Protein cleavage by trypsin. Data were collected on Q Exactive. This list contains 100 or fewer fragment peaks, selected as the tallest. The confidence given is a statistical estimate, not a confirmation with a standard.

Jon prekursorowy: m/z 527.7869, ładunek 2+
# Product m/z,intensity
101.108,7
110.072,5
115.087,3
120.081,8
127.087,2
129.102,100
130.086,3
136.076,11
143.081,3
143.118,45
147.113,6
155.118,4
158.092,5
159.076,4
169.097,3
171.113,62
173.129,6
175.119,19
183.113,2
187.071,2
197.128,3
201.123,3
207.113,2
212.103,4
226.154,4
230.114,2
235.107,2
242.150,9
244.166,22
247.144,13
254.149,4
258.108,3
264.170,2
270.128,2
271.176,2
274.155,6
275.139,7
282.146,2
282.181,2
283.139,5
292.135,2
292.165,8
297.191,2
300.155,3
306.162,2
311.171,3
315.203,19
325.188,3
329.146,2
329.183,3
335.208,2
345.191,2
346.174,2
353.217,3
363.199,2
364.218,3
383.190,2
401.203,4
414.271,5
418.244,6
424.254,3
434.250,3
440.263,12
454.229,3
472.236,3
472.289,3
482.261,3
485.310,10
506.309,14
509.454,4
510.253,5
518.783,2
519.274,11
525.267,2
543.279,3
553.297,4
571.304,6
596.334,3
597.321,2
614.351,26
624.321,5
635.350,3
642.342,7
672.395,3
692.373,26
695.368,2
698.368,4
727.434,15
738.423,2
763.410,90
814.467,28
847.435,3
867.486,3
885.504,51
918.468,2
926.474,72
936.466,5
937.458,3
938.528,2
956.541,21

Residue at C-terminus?
Arginine, symbol R.

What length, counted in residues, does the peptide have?
The peptide has 9 residues.

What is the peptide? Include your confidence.
KYAGEAFLR (almost certain)

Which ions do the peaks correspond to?
101.11: a1 | 120.08: immonium F | 136.08: immonium Y | 158.09: y1-NH3 | 175.12: y1 | 258.11: internal AGE | 264.17: a2 | 271.18: y2-NH3 | 274.16: b2-H2O | 275.14: b5^2+ | 292.17: b2 | 329.15: internal AGEA | 335.21: a3 | 345.19: b3-H2O | 346.17: b3-NH3 | 363.20: b3 | 418.24: y3-NH3 | 506.31: y4 | 518.78: parent-H2O^2+ | 519.27: parent-NH3^2+ | 635.35: y5 | 692.37: y6 | 763.41: y7 | 926.47: y8

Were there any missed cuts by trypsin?
n = 1; after K1.

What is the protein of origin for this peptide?
Fructose-1,6-bisphosphate aldolase (fba, A0AAW9D4J3, Burkholderia thailandensis), residues 55 to 63.